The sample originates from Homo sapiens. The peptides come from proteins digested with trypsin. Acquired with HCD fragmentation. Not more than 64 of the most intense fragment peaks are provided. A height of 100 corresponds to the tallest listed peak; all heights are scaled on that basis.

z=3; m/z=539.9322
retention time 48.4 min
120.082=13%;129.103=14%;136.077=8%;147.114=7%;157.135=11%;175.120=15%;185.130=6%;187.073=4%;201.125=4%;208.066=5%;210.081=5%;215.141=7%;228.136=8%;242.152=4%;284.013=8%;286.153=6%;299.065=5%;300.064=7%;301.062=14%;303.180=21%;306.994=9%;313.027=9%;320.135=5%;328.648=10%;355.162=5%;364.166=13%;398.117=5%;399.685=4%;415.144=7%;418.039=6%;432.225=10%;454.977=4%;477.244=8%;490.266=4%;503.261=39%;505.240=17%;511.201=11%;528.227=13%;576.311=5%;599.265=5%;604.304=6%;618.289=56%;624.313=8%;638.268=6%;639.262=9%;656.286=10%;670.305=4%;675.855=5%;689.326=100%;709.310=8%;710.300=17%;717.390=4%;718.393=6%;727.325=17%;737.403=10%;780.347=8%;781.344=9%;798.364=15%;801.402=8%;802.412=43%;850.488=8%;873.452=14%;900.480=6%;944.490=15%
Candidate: Q[+0.9840]ASNLETAIADAEQR [60%] / QASN[+0.9840]LETAIADAEQR [35%]
The doubt is over which residue is modified.
Taxon: Homo sapiens
Assigned peaks (first sequence): 157.14 AI-CO internal, 175.12 y1, 185.13 AI internal, 187.07 AD internal, 228.14 NL internal, 286.15 y2-NH3, 303.18 y2, 432.23 y3, 503.26 y4, 618.29 y5, 689.33 y6, 727.33 b7-H2O, 798.36 b8-H2O, 802.41 y7, 873.45 y8